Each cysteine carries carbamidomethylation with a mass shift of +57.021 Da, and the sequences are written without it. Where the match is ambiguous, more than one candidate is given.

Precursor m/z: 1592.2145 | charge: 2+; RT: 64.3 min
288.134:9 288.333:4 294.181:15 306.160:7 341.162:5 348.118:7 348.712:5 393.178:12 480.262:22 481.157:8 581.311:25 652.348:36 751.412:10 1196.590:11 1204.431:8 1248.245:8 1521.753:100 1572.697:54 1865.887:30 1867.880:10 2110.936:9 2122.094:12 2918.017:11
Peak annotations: int(TW) (288.134) | y2 (294.181) | b3-H2O (348.118) | y3 (480.262) | b4 (481.157) | y4 (581.311) | y5 (652.348) | y6 (751.412) | y11 (1196.590) | b10 (1204.431) | y14 (1521.753)
First choice: DSYDSTQDYELGCKPEVTSGEAVATWFK (probable, 90%)
Mass error: +3.7 ppm | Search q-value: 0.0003 | Neutral mass: 3182.414 Da | Residues whose order the peaks leave open: D1-D4, S5-E10, L11-K14, P15-V17, T18-A22, F27-K28

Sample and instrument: Organism: Schistosoma mansoni. Conditions of this sample: material: esophageal fragment; time: adult, 45 days after mouse infection. Enzyme used for proteolysis: trypsin.